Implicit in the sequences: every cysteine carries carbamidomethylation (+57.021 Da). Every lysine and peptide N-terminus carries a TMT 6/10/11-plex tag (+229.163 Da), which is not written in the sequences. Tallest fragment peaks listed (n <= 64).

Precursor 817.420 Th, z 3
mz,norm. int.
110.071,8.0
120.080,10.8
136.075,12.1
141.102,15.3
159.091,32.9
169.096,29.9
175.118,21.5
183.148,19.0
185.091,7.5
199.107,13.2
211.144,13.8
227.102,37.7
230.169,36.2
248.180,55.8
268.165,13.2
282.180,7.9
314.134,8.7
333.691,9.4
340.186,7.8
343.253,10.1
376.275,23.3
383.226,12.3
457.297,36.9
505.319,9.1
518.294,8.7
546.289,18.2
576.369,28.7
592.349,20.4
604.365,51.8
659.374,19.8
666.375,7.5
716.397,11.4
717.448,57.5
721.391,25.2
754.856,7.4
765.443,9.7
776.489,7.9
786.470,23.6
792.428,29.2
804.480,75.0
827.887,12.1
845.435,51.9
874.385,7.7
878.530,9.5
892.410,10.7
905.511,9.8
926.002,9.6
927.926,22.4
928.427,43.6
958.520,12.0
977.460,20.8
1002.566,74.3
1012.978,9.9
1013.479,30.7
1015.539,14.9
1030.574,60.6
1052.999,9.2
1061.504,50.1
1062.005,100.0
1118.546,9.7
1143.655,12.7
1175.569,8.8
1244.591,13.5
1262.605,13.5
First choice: CGVIGEIGCSWPLAESEK, almost certain, 99%
Modifications: only the fixed ones; Calculated monoisotopic mass: 2449.2387 Da; Backbone bonds with an ion: 15 of 17; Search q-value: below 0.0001; Species: Felis catus
Matched peaks: imm. W at 159.091 | tag ion at 230.169 | internal PLA at 282.180 | y1 at 376.275 | y2 at 505.319 | a3 at 518.294 | b3 at 546.289 | y3 at 592.349 | b4 at 659.374 | b5 at 716.397 | y4 at 721.391 | y5 at 792.428 | b6 at 845.435 | y6 at 905.511 | b7 at 958.520 | y7 at 1002.566 | b8 at 1015.539 | b9 at 1175.569 | b10-H2O at 1244.591 | b10 at 1262.605

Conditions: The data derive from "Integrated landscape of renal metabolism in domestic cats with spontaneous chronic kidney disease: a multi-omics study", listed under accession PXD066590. The sample material stems from Felis catus. Sample details: material: kidney cortex. enzyme=trypsin. Acquisition instrument: Orbitrap Fusion Lumos.